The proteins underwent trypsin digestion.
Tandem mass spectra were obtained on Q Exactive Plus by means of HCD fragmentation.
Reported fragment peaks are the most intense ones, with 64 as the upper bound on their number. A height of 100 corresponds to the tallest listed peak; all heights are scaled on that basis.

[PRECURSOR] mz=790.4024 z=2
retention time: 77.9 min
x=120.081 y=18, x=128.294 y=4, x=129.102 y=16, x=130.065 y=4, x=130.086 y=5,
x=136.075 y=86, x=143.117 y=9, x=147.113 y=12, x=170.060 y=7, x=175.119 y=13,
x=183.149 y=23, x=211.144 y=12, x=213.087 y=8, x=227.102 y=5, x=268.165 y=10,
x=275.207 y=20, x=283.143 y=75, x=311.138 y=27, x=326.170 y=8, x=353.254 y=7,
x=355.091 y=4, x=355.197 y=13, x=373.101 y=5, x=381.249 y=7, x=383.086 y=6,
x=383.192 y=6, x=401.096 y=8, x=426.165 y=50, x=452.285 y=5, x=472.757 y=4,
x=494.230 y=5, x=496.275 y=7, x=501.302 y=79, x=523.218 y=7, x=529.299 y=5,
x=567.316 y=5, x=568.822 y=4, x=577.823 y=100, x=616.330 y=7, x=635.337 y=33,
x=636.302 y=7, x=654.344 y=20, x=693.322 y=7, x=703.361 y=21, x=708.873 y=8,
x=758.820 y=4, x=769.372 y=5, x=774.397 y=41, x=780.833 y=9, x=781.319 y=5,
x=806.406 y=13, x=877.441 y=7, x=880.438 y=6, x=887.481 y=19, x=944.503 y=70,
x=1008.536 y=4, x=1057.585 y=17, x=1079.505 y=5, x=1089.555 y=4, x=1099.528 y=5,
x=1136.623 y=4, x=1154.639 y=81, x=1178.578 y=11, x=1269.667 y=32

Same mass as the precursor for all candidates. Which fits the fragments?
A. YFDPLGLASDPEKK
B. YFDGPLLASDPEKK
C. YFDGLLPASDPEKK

A. Counting the matched b and y ions gives 24 for A, 18 for B and 16 for C.

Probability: 99%
Peak assignments: 577.823 -> y11^2, 136.075 -> imm. Y, 1154.639 -> y11, 501.302 -> y4, 283.143 -> a2, 944.503 -> y9, 426.165 -> b3, 774.397 -> y7, 635.337 -> y12^2, 1269.667 -> y12, 311.138 -> b2, 183.149 -> internal-PL-CO, 703.361 -> y6, 275.207 -> y2, 887.481 -> y8, 120.081 -> imm. F, 1057.585 -> y10, 129.102 -> y1-H2O, 355.197 -> internal-PEK, 806.406 -> b7, 147.113 -> y1, 211.144 -> internal-PL, 268.165 -> internal-PLG, 326.170 -> internal-DPL, 213.087 -> internal-DP, 708.873 -> y13^2, 693.322 -> b6, 616.330 -> y5, 636.302 -> b5, 523.218 -> b4, 877.441 -> b8, 381.249 -> internal-PLGL, 383.192 -> internal-DPLG, 227.102 -> internal-PE, 529.299 -> y10^2, 452.285 -> internal-PLGLA, 130.086 -> y1-NH3, 1079.505 -> b10, 568.822 -> y11-H2O^2, 472.757 -> y9^2, 1136.623 -> y11-H2O